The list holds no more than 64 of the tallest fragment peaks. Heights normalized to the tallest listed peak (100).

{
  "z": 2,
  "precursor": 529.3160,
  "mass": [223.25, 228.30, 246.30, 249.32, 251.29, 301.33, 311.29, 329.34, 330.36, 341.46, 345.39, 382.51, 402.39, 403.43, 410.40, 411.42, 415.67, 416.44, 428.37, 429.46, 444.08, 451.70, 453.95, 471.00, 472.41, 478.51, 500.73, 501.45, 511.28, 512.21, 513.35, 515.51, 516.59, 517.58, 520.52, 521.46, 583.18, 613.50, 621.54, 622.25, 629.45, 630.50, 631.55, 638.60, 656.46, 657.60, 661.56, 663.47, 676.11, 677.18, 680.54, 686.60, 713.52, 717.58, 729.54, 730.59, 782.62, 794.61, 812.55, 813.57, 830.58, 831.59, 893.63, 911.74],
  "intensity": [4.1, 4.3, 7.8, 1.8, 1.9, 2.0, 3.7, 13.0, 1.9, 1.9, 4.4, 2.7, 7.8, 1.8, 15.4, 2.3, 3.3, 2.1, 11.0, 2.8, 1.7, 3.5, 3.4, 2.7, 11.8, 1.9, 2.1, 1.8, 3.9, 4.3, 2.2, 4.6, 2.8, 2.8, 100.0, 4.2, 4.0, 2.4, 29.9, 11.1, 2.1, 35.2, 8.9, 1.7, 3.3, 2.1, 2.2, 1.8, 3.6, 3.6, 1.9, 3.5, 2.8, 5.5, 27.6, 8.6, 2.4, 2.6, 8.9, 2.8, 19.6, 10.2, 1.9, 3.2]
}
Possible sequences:
- GGLTVDIGVVK (prob. 0.99)
Modified residues: none; Intensity explained: 69%; Cleavages seen: 9 of 10; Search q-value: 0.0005; Observed mass: 1056.617 Da; Order taken from the database: none
Interpreted peaks:
- 246.30: y2
- 311.29: b4-H2O
- 329.34: b4
- 345.39: y3
- 402.39: y4
- 403.43: y4 isotope
- 410.40: b5-H2O
- 411.42: b5-H2O isotope
- 428.37: b5
- 429.46: b5 isotope
- 472.41: y9 2+
- 515.51: y5
- 520.52: prec-H2O 2+
- 613.50: y6-NH3
- 630.50: y6
- 631.55: y6 isotope
- 656.46: b7
- 713.52: b8
- 729.54: y7
- 730.59: y7 isotope
- 794.61: b9-H2O
- 812.55: b9
- 830.58: y8
- 831.59: y8 isotope
- 893.63: b10-H2O
- 911.74: b10

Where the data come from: The study covers Bathymodiolus thermophilus and Bathymodiolus azoricus. Experimental condition: material: gill tissue. Digestion: trypsin. Fragment masses are of low resolution, good to about 0.5 m/z.